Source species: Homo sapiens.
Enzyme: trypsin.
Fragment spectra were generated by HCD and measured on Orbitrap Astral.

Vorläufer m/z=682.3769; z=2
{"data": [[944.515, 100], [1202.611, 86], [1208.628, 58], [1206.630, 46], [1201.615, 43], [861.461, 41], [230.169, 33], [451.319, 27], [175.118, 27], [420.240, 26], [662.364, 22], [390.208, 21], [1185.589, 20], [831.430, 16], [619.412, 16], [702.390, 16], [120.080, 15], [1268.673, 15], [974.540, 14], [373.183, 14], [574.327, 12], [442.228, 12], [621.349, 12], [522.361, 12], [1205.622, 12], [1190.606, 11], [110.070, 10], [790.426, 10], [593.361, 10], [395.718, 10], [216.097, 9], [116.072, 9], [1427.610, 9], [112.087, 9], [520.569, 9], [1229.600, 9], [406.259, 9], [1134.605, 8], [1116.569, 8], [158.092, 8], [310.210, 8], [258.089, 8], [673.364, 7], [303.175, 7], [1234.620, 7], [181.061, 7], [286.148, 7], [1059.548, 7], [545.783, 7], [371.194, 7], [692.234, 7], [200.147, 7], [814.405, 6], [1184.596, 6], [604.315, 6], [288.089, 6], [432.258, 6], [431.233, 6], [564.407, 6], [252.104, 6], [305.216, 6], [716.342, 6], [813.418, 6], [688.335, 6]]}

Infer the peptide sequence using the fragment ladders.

A neutral mass of 1362.739 Da follows from the precursor at m/z 682.3769 with charge 2+.

y ions read from the C-terminal end; the starting point is water plus a proton (19.018):
y1 175.118: +156.100 = R
y2 303.175: +128.057 = Q
y3 390.208: +87.033 = S
y5 574.327: +184.119 = a gap that fits A + L/I (order open)
y6 702.390: +128.063 = Q
y7 831.430: +129.040 = E
y8 944.515: +113.085 = L/I
Taking the last y ion from MH+ leaves 419.23 = D with the terminal +304.21

b ladder, starting at 1.007 for a proton, read from the N-terminus:
b1 420.240: +419.233 = D with the terminal +304.21
b3 662.364: +242.124 = a gap that fits E + L/I (order open)
b4 790.426: +128.062 = Q
b5 861.461: +71.035 = A
b6 974.540: +113.079 = L/I
The last b ion falls 371.20 short of MH+ minus water, which corresponds to residues left unassigned

The matched peptide reads (+304.21)-DLEQAISQR and has a calculated mass of 1362.743 Da. The steps do not tell L from I, so the letters chosen there are not shown by the ladders.

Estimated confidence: 99%
Identified fragments: imm R-NH3 = 112.087; y1-NH3 = 158.092; y1 = 175.118; y2-NH3 = 286.148; y2 = 303.175; whole tag = 305.216; int(LEQ) = 371.194; y3-NH3 = 373.183; y3 = 390.208; b1 = 420.240; int(LEQA) = 442.228; y5 = 574.327; b3 = 662.364; precursor-H2O++ = 673.364; y6 = 702.390; b4 = 790.426; y7-H2O = 813.418; y7-NH3 = 814.405; y7 = 831.430; b5 = 861.461; y8 = 944.515; b6 = 974.540